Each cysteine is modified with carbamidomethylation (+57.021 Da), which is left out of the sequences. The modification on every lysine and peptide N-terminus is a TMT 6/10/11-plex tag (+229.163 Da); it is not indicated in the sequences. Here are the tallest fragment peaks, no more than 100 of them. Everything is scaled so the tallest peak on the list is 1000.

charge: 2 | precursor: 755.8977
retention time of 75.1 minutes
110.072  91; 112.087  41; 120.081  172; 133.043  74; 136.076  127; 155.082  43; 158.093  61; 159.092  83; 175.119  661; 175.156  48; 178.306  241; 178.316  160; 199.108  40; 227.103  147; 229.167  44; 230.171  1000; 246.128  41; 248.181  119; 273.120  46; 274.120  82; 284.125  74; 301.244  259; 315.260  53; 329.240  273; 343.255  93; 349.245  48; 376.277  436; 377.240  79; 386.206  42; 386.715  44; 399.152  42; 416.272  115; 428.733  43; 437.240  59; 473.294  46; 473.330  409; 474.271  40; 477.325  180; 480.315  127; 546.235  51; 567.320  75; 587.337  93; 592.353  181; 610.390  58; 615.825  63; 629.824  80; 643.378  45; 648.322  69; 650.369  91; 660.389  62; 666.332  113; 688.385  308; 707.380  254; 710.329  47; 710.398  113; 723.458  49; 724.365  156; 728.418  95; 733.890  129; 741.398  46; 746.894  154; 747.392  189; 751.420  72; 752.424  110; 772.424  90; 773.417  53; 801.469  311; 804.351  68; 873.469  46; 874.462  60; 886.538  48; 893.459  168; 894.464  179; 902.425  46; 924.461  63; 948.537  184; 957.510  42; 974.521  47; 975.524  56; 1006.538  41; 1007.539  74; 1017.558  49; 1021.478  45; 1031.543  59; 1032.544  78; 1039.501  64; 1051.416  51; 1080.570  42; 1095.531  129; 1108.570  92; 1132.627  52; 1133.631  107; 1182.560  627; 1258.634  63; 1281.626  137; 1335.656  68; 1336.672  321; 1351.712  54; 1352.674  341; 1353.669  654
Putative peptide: VSGNTIFCLDR (99%)
Mods: only the fixed ones | Chemical formula: C62[13C]4H108N17[15N]O20S | Error: -0.3 ppm | Explained intensity: 42% | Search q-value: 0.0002 | Measured neutral mass: 1509.781 Da | Order not fixed by the main ion series: L9-D10
Assigned peaks:
mz,ion
112.087,Imm-R-NH3
120.081,Imm-F
133.043,Imm-C(cam)
158.093,y1-NH3
175.119,y1
230.171,intact tag
273.120,y2-NH3
301.244,a1
329.240,b1
386.206,y3-NH3
416.272,b2
473.294,b3
546.235,y4-NH3
587.337,b4
660.389,a5
688.385,b5
710.329,y5
746.894,precursor-H2O^2+
747.392,precursor-NH3^2+
801.469,b6
924.461,y7
948.537,b7
1021.478,y8-NH3
1080.570,a8
1095.531,y9
1108.570,b8
1182.560,y10
1336.672,b10
Probable second peptide in the scan: IHYETTGPEIWDDTK, 3+, precursor 755.06. Ions: y1 376.277, y2 477.325, b2 480.315, y3 592.353, b3 643.378, y4 707.380, b4 772.424, b5 873.469, y5 893.459, b6 974.521, y6 1006.538, b7 1031.543

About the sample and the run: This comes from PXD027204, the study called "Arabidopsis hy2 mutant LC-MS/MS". Biological source: Arabidopsis thaliana. Seedlings lysed in urea/SDS buffer, FASP digestion, TMT6 labelling, offline pre-fractionation on Ultimate 3000, nano-LC-MS/MS on Orbitrap Fusion Lumos with EASY-nLC; Proteome Discoverer 2.1 and Scaffold Q+. Recorded for this sample: strain: Col-4; material: seedlings; genotype: wild type; medium: half-strength Murashige and Skoog, 1% sucrose, agar; fraction: 5. Proteins were cut into peptides with trypsin. Precursors were fragmented using HCD; instrument: Orbitrap Fusion Lumos.